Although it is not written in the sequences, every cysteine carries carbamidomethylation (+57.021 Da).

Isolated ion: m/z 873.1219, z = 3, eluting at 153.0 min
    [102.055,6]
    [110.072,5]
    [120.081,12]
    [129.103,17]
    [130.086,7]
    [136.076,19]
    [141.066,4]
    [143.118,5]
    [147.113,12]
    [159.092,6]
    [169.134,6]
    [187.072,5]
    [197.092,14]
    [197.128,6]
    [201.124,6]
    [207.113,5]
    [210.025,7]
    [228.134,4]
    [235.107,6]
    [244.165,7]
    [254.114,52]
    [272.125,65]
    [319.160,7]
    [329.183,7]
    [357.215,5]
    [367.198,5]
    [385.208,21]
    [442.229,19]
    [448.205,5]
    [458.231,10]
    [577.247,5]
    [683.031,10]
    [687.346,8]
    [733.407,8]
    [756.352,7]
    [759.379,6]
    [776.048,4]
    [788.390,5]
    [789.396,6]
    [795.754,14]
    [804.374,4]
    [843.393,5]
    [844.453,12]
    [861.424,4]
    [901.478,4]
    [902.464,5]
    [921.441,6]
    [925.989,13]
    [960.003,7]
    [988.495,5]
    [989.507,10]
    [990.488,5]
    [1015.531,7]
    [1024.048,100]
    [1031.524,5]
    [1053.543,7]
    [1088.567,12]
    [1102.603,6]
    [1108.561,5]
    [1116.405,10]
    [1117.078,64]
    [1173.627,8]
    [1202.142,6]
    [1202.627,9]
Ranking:
1. (+42.01)-ATGLGEPVYGLSEDEGESRILRVK	strong, 90%
Error: +1.7 ppm
Matched intensity: 67%
Backbone bonds with an ion: 8 of 23
Protein's organism: Homo sapiens
Measured neutral mass: 2616.344 Da
Identified fragments:
    [102.055,6] [imm. E]
    [110.072,5] [?]
    [120.081,12] [?]
    [129.103,17] [y1-18]
    [130.086,7] [y1-17]
    [136.076,19] [imm. Y]
    [141.066,4] [?]
    [143.118,5] [?]
    [147.113,12] [y1]
    [159.092,6] [?]
    [169.134,6] [int(PV-28)]
    [187.072,5] [int(GE)]
    [197.092,14] [b2-18]
    [197.128,6] [int(PV)]
    [201.124,6] [int(LS)]
    [207.113,5] [?]
    [210.025,7] [?]
    [228.134,4] [int(GLG)]
    [235.107,6] [?]
    [244.165,7] [?]
    [254.114,52] [b3-18]
    [272.125,65] [b3]
    [319.160,7] [?]
    [329.183,7] [int(TGLG)]
    [357.215,5] [a4]
    [367.198,5] [b4-18]
    [385.208,21] [b4]
    [442.229,19] [b5]
    [448.205,5] [?]
    [458.231,10] [?]
    [577.247,5] [?]
    [683.031,10] [?]
    [687.346,8] [?]
    [733.407,8] [?]
    [756.352,7] [?]
    [759.379,6] [?]
    [776.048,4] [?]
    [788.390,5] [?]
    [789.396,6] [?]
    [795.754,14] [?]
    [804.374,4] [?]
    [843.393,5] [?]
    [844.453,12] [y15^2]
    [861.424,4] [?]
    [901.478,4] [?]
    [902.464,5] [?]
    [921.441,6] [?]
    [925.989,13] [y16^2]
    [960.003,7] [?]
    [988.495,5] [?]
    [989.507,10] [?]
    [990.488,5] [?]
    [1015.531,7] [y18-17^2]
    [1024.048,100] [y18^2]
    [1031.524,5] [?]
    [1053.543,7] [?]
    [1088.567,12] [y19^2]
    [1102.603,6] [?]
    [1108.561,5] [?]
    [1116.405,10] [?]
    [1117.078,64] [y20^2]
    [1173.627,8] [y21^2]
    [1202.142,6] [y22^2]
    [1202.627,9] [?]

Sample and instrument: Source organism: Homo sapiens. The sample was digested using trypsin. MS/MS fragmentation: HCD.